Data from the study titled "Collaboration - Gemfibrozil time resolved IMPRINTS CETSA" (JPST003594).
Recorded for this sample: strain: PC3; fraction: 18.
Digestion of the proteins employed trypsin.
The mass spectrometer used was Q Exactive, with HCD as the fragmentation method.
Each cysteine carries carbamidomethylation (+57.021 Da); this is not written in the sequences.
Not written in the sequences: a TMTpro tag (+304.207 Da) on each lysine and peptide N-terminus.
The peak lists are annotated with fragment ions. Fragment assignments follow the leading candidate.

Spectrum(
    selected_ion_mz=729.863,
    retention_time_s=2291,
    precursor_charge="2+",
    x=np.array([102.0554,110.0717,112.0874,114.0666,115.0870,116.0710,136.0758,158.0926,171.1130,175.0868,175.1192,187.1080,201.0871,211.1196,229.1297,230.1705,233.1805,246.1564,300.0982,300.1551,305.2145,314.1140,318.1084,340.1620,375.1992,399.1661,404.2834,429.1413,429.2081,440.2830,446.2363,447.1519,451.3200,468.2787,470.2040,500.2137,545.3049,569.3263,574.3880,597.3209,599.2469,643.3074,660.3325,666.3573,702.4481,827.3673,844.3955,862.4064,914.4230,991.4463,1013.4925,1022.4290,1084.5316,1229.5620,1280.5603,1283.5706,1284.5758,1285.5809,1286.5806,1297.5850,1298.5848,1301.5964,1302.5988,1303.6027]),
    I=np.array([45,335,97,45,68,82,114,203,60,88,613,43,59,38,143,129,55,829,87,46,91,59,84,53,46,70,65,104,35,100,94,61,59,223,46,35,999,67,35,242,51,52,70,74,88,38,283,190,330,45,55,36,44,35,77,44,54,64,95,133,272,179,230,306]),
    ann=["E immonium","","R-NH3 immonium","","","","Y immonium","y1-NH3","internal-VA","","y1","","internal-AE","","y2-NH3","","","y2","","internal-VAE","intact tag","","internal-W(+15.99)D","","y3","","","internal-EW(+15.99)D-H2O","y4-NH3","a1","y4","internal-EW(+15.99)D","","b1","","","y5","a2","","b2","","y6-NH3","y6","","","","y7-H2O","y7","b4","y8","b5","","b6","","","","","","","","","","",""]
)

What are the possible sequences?
YEW(+15.99)DVAEAR
Match probability: 90%

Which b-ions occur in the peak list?
b1, b2, b4, b5 and b6.